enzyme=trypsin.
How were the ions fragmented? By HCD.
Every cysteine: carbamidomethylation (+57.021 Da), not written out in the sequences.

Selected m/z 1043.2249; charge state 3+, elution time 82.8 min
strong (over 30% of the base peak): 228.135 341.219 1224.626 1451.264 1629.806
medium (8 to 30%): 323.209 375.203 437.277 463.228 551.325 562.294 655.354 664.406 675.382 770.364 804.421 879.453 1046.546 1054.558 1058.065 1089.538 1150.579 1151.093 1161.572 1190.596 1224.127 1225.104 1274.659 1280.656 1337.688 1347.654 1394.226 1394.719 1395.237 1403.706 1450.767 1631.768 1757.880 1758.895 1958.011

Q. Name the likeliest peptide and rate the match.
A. QVLINLFADGVSIKPEEIDEIEIVGGSSR [very high]

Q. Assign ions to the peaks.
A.
y(15)	1629.81
b(3)	341.22
b(2)	228.14
y(23)^2+ isotope	1224.63
y(25)^2+	1337.69
y(26)^2+ isotope	1394.72
y(23)^2+	1224.13
y(16) isotope	1758.90
b(6)-17	664.41
y(10)	1046.55
y(5)	463.23
y(11)	1161.57
y(8)	804.42
y(6)	562.29
y(16)	1757.88
y(22)^2+	1150.58
b(3)-18	323.21
y(7)	675.38
b(10)-17	1054.56
y(24)^2+	1280.66
y(26)^2+	1394.23
b(4)-17	437.28
y(18)	1958.01
int(NLF)	375.20
b(5)-17	551.33
y(16)^2+	879.45
y(27)^2+	1450.77
y(12)	1274.66
y(13)	1403.71

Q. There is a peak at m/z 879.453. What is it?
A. m/z 879.453, ion y(16)^2+, the last 16 residues (KPEEIDEIEIVGGSSR), charge 2+.

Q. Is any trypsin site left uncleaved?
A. Missed cleavages: none.